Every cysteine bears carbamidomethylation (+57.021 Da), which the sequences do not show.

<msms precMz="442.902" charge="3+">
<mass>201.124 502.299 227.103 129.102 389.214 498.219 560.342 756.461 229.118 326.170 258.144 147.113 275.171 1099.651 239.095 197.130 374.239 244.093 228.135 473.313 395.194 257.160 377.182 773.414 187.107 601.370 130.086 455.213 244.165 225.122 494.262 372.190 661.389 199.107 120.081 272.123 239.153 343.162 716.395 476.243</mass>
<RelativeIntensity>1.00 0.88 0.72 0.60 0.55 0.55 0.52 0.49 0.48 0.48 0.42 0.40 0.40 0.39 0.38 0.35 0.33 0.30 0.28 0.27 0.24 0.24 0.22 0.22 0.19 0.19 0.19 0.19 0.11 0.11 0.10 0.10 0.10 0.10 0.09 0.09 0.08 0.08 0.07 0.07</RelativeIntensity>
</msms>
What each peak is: a2 (201.124), y4 (502.299), internal EP (227.103), y1-H2O (129.102), y3 (389.214), internal PEVGD (498.219), b2 (229.118), b3 (326.170), y2-NH3 (258.144), y1 (147.113), y2 (275.171), internal IN (228.135), y2-H2O (257.160), y7 (773.414), y5 (601.370), y1-NH3 (130.086), b4 (455.213), y3-NH3 (372.190), internal EP-CO (199.107), internal VGD (272.123), y6 (716.395)
Peptide call: VEPEVGDVINQK [very strong]
Modified residues: none; Formula: C57H95N15O21; Theoretical neutral mass: 1325.6827 Da; Explained intensity: 65%; Backbone bonds with an ion: 10 of 11; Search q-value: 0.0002; Source protein: Uncharacterized protein LOC113500244 (LOC113500244, A0A7E5W8D7); Residues: 65-76; Taxon: Trichoplusia ni; Observed mass: 1325.684 Da; Residues whose order the peaks leave open: V1-E2

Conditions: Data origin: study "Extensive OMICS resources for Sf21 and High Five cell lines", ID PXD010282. The study's record names Spodoptera frugiperda and Trichoplusia ni. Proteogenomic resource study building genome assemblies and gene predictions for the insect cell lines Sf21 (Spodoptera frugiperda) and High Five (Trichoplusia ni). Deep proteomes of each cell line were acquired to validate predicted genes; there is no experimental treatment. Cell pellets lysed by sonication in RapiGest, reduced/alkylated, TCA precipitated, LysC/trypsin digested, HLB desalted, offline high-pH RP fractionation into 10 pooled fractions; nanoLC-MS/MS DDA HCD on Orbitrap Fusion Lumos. Experimental condition: strain: High Five; material: cells; extract: tryptic peptides, high pH reversed-phase prefractionated; method: MaxQuant Andromeda peak list, HCD FTMS. Proteolysis was carried out with trypsin. Multiply charged fragments may be listed at their singly charged m/z, since the data were charge-deconvoluted.